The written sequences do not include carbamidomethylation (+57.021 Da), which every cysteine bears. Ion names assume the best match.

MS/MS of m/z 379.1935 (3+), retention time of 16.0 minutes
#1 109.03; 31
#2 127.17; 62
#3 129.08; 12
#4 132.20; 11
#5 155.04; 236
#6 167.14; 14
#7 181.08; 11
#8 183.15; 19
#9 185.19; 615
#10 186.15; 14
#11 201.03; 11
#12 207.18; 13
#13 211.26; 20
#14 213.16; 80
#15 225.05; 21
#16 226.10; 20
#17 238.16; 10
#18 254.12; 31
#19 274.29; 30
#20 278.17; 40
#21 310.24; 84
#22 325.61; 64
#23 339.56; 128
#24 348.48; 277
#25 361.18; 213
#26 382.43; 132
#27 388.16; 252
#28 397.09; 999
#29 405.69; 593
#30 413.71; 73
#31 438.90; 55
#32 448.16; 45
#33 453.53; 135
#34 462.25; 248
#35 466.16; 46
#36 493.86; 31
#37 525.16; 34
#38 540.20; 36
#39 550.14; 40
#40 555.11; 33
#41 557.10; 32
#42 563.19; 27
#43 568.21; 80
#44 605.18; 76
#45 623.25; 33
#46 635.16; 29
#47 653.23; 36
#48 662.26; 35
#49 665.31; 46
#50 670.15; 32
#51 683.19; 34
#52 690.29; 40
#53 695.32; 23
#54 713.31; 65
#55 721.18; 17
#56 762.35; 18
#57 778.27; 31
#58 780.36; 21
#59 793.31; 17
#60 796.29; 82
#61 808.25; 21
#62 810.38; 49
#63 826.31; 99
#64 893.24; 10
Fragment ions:
  448.16 y4+
  563.19 y5+
  810.38 y7+
  405.69 y7++
  462.25 y8++
  213.16 b2+
  453.53 y8-H2O++
  185.19 a2+
  397.09 y7-H2O++ or y7-NH3++
Assignment: IVLSCDDSVK - very strong, 98%
Mods: only the fixed ones
Theoretical neutral mass: 1134.5591 Da
Error: -0.4 ppm
Matched intensity: 48%
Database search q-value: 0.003
Measured neutral mass: 1134.559 Da

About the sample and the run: Cell lysates digested, fractionated, analysed by LC-MS/MS on an Orbitrap Fusion Lumos. Digestion of the proteins employed trypsin. Acquired on Orbitrap Fusion Lumos. Fragments were measured at unit resolution, so match them within 0.5 m/z.